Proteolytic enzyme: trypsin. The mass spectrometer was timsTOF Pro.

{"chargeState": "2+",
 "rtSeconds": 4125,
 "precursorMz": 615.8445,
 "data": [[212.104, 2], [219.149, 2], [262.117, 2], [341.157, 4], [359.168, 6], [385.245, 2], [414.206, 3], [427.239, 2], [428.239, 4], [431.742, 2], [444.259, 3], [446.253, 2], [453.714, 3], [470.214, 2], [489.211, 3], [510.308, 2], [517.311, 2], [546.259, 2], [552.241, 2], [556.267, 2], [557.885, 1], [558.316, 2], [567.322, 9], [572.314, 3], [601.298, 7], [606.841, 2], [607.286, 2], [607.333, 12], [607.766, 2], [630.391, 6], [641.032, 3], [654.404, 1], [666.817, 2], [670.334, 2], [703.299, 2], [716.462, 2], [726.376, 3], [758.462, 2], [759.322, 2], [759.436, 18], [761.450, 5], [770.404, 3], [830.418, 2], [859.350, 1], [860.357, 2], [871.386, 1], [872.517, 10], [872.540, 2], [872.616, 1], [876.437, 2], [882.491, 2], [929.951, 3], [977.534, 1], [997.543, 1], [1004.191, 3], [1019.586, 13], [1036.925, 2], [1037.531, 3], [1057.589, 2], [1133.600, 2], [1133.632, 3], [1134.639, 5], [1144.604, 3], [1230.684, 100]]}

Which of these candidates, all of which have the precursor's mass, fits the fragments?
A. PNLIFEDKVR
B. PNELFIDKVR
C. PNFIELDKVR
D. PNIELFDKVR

C: PNFIELDKVR. b and y ions matched in the spectrum: 5 for A, 7 for B, 10 for C and 5 for D.

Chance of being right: 99%
Labelled peaks: precursor = 1230.684, y6 = 759.436, y8 = 1019.586, precursor-NH3++ = 607.333, y7 = 872.517, y9++ = 567.322, b5 = 601.298, b3 = 359.168, y5 = 630.391, b3-H2O = 341.157, y9 = 1133.632, y4 = 517.311, b2 = 212.104, precursor-H2O++ = 606.841, y9-H2O++ = 558.316